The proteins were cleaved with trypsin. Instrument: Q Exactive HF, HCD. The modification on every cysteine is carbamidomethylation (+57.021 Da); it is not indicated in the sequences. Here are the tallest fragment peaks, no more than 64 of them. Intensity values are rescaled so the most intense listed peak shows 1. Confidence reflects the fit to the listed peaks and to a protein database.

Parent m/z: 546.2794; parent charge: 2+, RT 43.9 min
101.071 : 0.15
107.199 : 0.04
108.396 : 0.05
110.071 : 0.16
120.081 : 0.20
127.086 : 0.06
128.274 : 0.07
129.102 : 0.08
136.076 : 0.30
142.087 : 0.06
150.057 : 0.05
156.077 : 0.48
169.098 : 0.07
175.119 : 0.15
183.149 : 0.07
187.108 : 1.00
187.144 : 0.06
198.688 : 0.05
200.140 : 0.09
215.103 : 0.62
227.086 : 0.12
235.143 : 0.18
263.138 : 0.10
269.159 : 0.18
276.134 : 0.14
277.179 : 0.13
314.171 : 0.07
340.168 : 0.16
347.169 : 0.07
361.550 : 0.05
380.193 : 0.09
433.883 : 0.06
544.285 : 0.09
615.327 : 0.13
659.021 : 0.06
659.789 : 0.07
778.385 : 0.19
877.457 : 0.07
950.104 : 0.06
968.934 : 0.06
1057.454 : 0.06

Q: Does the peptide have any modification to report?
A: Negative.

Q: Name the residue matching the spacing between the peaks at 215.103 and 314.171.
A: gap=99.068; residue=valine (V); residue mass=99.068

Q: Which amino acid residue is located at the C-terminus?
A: Histidine [H].

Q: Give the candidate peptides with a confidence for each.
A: DVVYAFQLH, probability 0.99

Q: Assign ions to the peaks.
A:
- 101.071: imm. Q
- 110.071: imm. H
- 120.081: imm. F
- 136.076: imm. Y
- 156.077: y1
- 187.108: a2
- 215.103: b2
- 235.143: internal VY-CO
- 263.138: internal VY
- 269.159: y2
- 276.134: internal FQ
- 314.171: b3
- 347.169: internal AFQ
- 380.193: y3-NH3
- 544.285: y4
- 615.327: y5
- 778.385: y6
- 877.457: y7

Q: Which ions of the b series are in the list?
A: b2 and b3.

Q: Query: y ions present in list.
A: y1, y2, y4, y5, y6 and y7.